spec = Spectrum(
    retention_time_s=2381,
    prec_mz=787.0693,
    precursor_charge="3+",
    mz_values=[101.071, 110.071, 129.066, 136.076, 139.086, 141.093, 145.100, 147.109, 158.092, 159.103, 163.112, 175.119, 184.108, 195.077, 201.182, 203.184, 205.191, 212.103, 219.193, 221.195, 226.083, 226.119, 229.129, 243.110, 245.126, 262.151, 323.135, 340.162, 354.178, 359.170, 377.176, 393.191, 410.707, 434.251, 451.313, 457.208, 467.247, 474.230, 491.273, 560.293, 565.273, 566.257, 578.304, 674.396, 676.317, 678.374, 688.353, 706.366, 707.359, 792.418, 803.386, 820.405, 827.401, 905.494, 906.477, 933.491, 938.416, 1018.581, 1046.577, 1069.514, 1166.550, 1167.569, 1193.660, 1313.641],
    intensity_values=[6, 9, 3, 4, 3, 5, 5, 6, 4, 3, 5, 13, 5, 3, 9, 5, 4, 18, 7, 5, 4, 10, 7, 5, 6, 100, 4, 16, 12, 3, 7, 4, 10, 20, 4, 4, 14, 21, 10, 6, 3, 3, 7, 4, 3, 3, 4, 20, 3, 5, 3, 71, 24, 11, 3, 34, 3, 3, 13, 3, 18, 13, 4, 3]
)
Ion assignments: 101.071 imm. Q, 158.092 y1-NH3, 175.119 y1, 184.108 internal PN-CO, 212.103 internal PN, 226.119 internal QP, 243.110 internal QN, 245.126 y2-NH3, 262.151 y2, 340.162 internal PNQ, 354.178 internal QPQ, 359.170 y3-H2O, 377.176 y3, 434.251 b1, 457.208 y4-NH3, 474.230 y4, 491.273 b2, 560.293 b3-H2O, 565.273 internal PNQPQ, 566.257 internal PQQPN[+0.9840], 578.304 b3, 678.374 a4, 688.353 b4-H2O, 706.366 b4, 792.418 a5, 803.386 b5-NH3, 820.405 b5, 827.401 y7, 905.494 a6, 933.491 b6, 938.416 y8-NH3, 1018.581 a7, 1046.577 b7, 1069.514 y9, 1166.550 y10, 1193.660 b8, 1313.641 y11
Assignment: [+304.2054]-EGSQNLLFPNQPQQPN[+0.9840]SR
Probability: 0.99
PTMs: an iTRAQ 8-plex tag on the N-terminus and deamidation on N16
Monoisotopic mass: 2358.1871 Da
Cleavages seen: 14 of 17
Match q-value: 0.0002
Precursor neutral mass: 2358.186 Da
Order taken from the database: N10-Q11, P12-Q14

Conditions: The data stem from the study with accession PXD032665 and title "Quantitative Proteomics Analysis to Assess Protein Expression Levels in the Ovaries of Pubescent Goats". In terms of species, the sample is from Capra hircus. Sample details: strain: Anhui white goat; material: ovary; itraq mix: prepubertal and pubertal ovaries. The protease used was trypsin. Instrument: Q Exactive HF.